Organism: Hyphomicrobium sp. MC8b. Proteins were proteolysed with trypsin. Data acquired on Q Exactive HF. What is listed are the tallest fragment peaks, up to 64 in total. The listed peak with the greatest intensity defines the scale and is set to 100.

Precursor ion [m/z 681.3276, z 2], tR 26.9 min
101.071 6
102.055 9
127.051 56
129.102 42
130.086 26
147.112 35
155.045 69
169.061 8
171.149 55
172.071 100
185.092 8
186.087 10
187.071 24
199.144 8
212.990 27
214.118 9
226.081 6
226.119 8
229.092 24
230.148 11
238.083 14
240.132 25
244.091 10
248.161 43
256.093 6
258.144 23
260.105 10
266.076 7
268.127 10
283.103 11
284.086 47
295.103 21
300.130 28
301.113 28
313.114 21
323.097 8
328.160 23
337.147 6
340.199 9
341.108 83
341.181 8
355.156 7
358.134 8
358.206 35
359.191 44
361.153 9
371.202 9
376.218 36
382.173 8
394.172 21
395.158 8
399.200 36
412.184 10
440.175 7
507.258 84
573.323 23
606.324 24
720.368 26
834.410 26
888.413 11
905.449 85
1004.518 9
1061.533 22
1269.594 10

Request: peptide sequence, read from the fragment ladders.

Precursor m/z = 681.3276, charge = 2+, neutral mass = 1360.641 Da.

y series (read from the C-terminus; start 19.018, water plus a proton):
y1 147.112: +128.094 = K
y2 248.161: +101.049 = T
y3 376.218: +128.057 = Q
y4 507.258: +131.040 = M
y5 606.324: +99.066 = V
y6 720.368: +114.044 = N
y7 834.410: +114.042 = N
y8 905.449: +71.039 = A
y9 1004.518: +99.069 = V
y10 1061.533: +57.015 = G
Intact peptide (MH+) less the final y ion: 300.11 = tentatively H + Y, or N + W, order unknown

b ions, from the N-terminus, starting at a proton (1.007):
b2 172.071: +171.064 = tentatively G + N, order unknown
b3 301.113: +129.042 = E
b4 358.134: +57.021 = G

Sequence with mass gaps: <171.064>EGVANNVMQTK.

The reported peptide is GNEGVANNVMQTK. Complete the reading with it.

171.064: GN, 171.064 by calculation
Whole peptide: calculated 1360.641 Da, measured 1360.641.

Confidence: firm
Identified fragments: imm(Q) 101.071; imm(E) 102.055; y1-H2O 129.102; y1-NH3 130.086; y1 147.112; b2-NH3 155.045; internal EG-H2O 169.061; b2 172.071; internal AN 186.087; internal EG 187.071; internal NV 214.118; internal NE-H2O 226.081; internal NN 229.092; y2-H2O 230.148; internal NE 244.091; y2 248.161; internal MQ 260.105; b3-H2O 283.103; b3-NH3 284.086; internal ANN 300.130; b3 301.113; internal NNV 328.160; b4-NH3 341.108; b4 358.134; y3-H2O 358.206; y3-NH3 359.191; internal MQT 361.153; y3 376.218; internal VANN 399.200; b5-NH3 440.175; y4 507.258; y5 606.324; y6 720.368; y7 834.410; y8-NH3 888.413; y8 905.449; y9 1004.518; y10 1061.533